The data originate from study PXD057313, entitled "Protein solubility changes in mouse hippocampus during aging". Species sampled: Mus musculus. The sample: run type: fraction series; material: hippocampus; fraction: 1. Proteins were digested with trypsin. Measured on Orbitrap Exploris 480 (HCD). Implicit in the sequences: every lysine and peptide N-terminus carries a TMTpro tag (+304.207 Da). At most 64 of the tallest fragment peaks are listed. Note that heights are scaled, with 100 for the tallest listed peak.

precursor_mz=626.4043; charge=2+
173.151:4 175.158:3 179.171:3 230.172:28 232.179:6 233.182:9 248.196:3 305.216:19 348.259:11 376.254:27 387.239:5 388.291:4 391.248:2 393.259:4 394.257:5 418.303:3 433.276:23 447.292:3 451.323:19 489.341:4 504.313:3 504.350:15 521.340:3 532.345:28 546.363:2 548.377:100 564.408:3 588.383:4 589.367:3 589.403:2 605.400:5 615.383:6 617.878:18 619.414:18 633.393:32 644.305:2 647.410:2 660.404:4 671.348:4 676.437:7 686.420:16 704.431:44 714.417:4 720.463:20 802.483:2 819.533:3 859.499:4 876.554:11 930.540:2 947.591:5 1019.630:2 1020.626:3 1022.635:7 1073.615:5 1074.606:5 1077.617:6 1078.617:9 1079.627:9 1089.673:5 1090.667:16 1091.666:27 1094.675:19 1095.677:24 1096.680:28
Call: AGVTAPK - 0.99
Modified residues: only the fixed ones
Molecular formula: C44[13C]14H100N10[15N]4O15
Calculated mass: 1250.7844 Da
Mass error: +7.7 ppm
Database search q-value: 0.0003
Source protein: Ankyrin repeat and LEM domain-containing protein 2 (Ankle2, Q6P1H6)
Marked peaks: intact tag at 305.216 | a1 at 348.259 | b1 at 376.254 | b2 at 433.276 | y1 at 451.323 | a3 at 504.350 | b3 at 532.345 | y2 at 548.377 | a4 at 605.400 | b4-H2O at 615.383 | y3 at 619.414 | b4 at 633.393 | a5 at 676.437 | b5-H2O at 686.420 | b5 at 704.431 | y4 at 720.463 | y5 at 819.533 | y6 at 876.554